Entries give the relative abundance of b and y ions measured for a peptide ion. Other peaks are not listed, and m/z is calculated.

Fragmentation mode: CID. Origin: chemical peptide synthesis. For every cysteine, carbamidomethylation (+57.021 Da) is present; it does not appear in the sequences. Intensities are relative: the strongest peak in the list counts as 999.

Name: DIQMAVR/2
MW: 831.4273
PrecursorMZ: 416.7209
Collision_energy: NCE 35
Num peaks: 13
175.119 117 y1
229.118 349 b2
274.187 98 y2
302.665 567 y5^2
345.224 178 y3
357.177 275 b3
359.207 36 y6^2
476.265 494 y4
488.217 81 b4
559.254 97 b5
604.324 999 y5
658.323 114 b6
717.408 1 y6

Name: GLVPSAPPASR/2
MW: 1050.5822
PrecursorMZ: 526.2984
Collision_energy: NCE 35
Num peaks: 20
171.113 15 b2
175.119 5 y1
262.151 1 y2
264.150 1 y5^2
270.181 94 b3
333.188 1 y3
343.185 1 y7^2
367.234 4 b4
391.711 999 y8^2
430.241 3 y4
441.246 87 y9^2
454.266 8 b5
598.331 9 y6
622.356 1 b7
685.363 8 y7
719.409 1 b8
782.416 316 y8
790.446 3 b9
877.478 4 b10
881.484 2 y9

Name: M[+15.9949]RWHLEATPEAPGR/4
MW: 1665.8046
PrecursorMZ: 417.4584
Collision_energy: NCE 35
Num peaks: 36
165.100 336 y3^2
175.119 69 y1
200.619 111 y4^2
232.140 87 y2
247.460 12 b5^3
290.474 12 b6^3
313.666 120 y6^2
314.145 120 b4^2
314.153 120 b7^3
329.193 813 y3
347.836 21 b8^3
364.190 19 y7^2
393.204 25 y11^3
400.230 363 y4
455.230 7 y12^3
464.230 16 y9^2
470.727 38 b7^2
479.231 35 b12^3
490.223 18 b3
507.264 23 y13^3
521.250 330 b8^2
529.273 43 y5
569.777 37 b9^2
589.302 17 y11^2
626.326 15 y6
627.282 4 b4
634.298 999 b10^2
669.817 524 b11^2
682.341 3 y12^2
718.343 2 b12^2
727.373 4 y7
740.366 1 b5
746.854 3 b13^2
869.409 1 b6
940.446 1 b7
1041.493 4 b8

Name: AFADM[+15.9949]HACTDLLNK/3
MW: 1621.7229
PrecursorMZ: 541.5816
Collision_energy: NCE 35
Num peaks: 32
187.624 1 y3^2
219.113 88 b2
244.166 2 y4^2
261.156 2 y2
290.150 11 b3
301.679 1 y5^2
345.139 2 b6^2
352.203 1 y6^2
380.658 2 b7^2
405.177 12 b4
432.218 2 y7^2
460.673 6 b8^2
467.737 5 y8^2
487.324 8 y4
511.197 5 b9^2
536.266 6 y9^2
568.710 7 b10^2
602.351 4 y5
609.784 45 y10^2
625.252 2 b11^2
667.297 130 y11^2
681.794 6 b12^2
689.271 10 b6
702.816 999 y12^2
703.398 369 y6
738.816 4 b13^2
776.350 44 y13^2
863.429 5 y7
934.466 4 y8
1071.525 3 y9
1136.414 1 b10
1362.582 1 b12

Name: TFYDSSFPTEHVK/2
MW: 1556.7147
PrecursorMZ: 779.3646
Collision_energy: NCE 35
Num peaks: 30
246.181 16 y2
249.123 80 b2
383.240 66 y3
412.187 31 b3
429.229 8 y7^2
472.745 11 y8^2
512.283 38 y4
516.261 51 y9^2
527.214 86 b4
573.775 23 y10^2
613.330 46 y5
614.246 62 b5
655.307 665 y11^2
656.778 48 b11^2
701.278 56 b6
706.312 11 b12^2
710.383 999 y6
728.841 57 y12^2
848.346 110 b7
857.452 344 y7
944.484 278 y8
945.399 108 b8
1031.516 335 y9
1046.447 9 b9
1146.543 305 y10
1175.489 17 b10
1309.606 254 y11
1312.548 55 b11
1411.616 90 b12
1456.674 1 y12

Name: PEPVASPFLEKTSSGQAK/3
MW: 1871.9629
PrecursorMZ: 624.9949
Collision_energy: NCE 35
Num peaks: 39
218.150 1 y2
227.103 76 b2
289.151 1 y6^2
324.155 2 b3
339.674 1 y7^2
346.208 1 y3
403.230 2 y4
403.722 4 y8^2
423.224 4 b4
490.262 3 y5
494.261 5 b5
524.785 3 y10^2
577.294 5 y6
581.293 8 b6
598.320 1 y11^2
598.322 1 b11^2
646.846 15 y12^2
648.845 1 b12^2
678.342 11 y7
678.346 11 b7
690.362 19 y13^2
692.361 1 b13^2
725.880 56 y14^2
735.877 1 b14^2
775.415 15 y15^2
806.437 4 y8
823.941 999 y16^2
825.414 182 b8
828.417 1 b16^2
888.462 16 y17^2
935.479 2 y9
938.498 2 b9
1048.563 1 y10
1067.541 2 b10
1195.632 1 y11
1195.636 1 b11
1292.684 3 y12
1379.717 1 y13
1383.715 1 b13

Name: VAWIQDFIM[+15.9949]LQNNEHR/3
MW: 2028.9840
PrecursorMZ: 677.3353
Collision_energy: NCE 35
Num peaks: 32
278.135 1 y4^2
312.178 33 y2
335.157 4 y5^2
357.192 115 b3
399.186 7 y6^2
441.220 3 y3
455.728 5 y7^2
470.276 61 b4
529.246 29 y8^2
555.263 4 y4
585.788 28 y9^2
598.335 26 b5
659.322 65 y10^2
669.306 13 y5
713.362 7 b6
716.836 215 y11^2
780.865 830 y12^2
797.365 7 y6
837.407 654 y13^2
860.430 6 b7
910.449 10 y7
928.443 4 b15^2
930.446 999 y14^2
965.965 175 y15^2
973.514 4 b8
1057.484 4 y8
1120.550 3 b9
1170.568 1 y9
1233.634 1 b10
1317.637 1 y10
1361.692 1 b11
1432.664 1 y11

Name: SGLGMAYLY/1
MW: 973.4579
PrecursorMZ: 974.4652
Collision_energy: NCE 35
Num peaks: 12
295.165 16 y2
315.166 6 b4
446.207 36 b5
458.229 16 y3
517.244 180 b6
529.266 30 y4
660.306 16 y5
680.307 524 b7
717.328 160 y6
793.391 999 b8
830.412 47 y7
887.433 4 y8

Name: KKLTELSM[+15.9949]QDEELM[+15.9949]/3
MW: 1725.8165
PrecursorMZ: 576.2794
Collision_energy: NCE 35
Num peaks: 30
166.053 23 y1
236.168 1 b4^2
257.197 1 b2
279.137 34 y2
300.689 2 b5^2
357.231 17 b6^2
370.281 4 b3
400.747 8 b7^2
408.180 4 y3
471.329 8 b4
474.265 16 b8^2
537.222 8 y4
538.294 15 b9^2
595.808 10 b10^2
600.372 4 b5
652.249 8 y5
660.329 23 b11^2
713.456 8 b6
724.851 192 b12^2
780.308 14 y6
781.393 999 b13^2
800.488 13 b7
927.343 3 y7
947.523 1 b8
1014.375 8 y8
1075.582 1 b9
1127.459 1 y9
1190.609 1 b10
1256.502 1 y10
1319.651 1 b11